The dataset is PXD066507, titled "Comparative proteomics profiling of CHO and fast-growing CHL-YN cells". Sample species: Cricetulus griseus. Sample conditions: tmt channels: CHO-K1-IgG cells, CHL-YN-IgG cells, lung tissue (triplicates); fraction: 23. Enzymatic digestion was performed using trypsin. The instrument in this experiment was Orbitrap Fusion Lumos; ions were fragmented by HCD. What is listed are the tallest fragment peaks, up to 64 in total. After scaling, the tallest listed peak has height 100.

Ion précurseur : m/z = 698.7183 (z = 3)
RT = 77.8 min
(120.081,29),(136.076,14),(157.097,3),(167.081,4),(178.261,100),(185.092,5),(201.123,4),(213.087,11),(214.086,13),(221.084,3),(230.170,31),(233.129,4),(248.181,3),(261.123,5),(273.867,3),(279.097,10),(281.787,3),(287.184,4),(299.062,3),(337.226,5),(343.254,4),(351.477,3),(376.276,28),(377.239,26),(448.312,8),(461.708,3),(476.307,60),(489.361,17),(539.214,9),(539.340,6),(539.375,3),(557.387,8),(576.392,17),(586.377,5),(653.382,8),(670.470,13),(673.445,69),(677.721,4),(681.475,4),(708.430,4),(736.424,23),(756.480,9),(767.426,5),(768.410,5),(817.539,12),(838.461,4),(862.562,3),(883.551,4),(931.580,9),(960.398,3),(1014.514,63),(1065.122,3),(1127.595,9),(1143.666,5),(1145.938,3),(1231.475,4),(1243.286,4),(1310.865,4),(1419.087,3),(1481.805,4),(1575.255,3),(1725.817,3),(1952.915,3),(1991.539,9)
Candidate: [TMT6plex]-FVPYYDLFM[Oxidation]PSLK[TMT6plex]
Estimated probability: 80%
Close rivals: [TMT6plex]-FVPYYDIFM[Oxidation]PSLK[TMT6plex] (15%)
Mass alone cannot separate the I and L versions.
Neutral mass: 2093.133 Da
Labelled peaks, assuming the first:
376.276 y1
489.361 y2
576.392 y3
673.445 y4
337.226 y4++
377.239 b1
476.307 b2
736.424 b4
1014.514 b6
1127.595 b7
756.480 y5-CH4SO
448.312 a2
708.430 a4
157.097 internal PS-CO
167.081 internal PS-H2O
185.092 internal PS
201.123 internal SL
233.129 internal PY-CO
261.123 internal PY
279.097 internal YD
539.214 internal PYYD
120.081 imm. F
136.076 imm. Y
230.170 cleaved tag